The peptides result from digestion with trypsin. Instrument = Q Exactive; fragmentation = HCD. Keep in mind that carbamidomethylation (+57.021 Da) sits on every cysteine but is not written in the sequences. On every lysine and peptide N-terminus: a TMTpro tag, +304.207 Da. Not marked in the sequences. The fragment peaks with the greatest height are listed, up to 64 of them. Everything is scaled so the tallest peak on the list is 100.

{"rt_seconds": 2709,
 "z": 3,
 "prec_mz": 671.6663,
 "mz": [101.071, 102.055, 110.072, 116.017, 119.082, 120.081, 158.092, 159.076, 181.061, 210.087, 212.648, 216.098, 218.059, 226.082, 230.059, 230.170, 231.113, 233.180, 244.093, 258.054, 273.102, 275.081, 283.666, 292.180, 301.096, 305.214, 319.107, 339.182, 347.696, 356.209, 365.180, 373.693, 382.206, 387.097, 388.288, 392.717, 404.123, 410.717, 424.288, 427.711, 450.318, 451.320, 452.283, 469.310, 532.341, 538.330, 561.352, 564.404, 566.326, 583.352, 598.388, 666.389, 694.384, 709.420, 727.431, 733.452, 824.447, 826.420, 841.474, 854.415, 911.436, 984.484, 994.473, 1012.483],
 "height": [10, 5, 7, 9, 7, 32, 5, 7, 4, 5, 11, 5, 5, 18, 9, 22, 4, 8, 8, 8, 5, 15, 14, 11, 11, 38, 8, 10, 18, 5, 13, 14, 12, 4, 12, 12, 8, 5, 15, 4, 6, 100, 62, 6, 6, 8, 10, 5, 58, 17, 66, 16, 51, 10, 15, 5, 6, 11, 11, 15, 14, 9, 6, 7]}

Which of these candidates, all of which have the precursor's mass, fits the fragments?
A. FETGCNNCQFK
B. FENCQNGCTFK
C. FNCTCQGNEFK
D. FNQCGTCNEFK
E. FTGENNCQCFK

Option: D; peptide: FNQCGTCNEFK.

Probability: 0.99
Fragment annotation: 451.320 (y1), 598.388 (y2), 452.283 (b1), 566.326 (b2), 694.384 (b3), 305.214 (cleaved tag), 120.081 (Imm-F), 226.082 (NE-H2O internal), 666.389 (a3), 424.288 (a1), 854.415 (b4), 275.081 (CN internal), 727.431 (y3), 911.436 (b5), 826.420 (a4), 841.474 (y4), 301.096 (CGT-H2O internal), 101.071 (Imm-Q), 709.420 (y3-H2O), 984.484 (y5-NH3), 404.123 (CNE internal), 244.093 (NE internal), 538.330 (a2), 319.107 (CGT internal), 159.076 (GT internal), 1012.483 (b6), 994.473 (b6-H2O), 824.447 (y4-NH3), 218.059 (CG internal), 102.055 (Imm-E), 216.098 (NE-CO internal)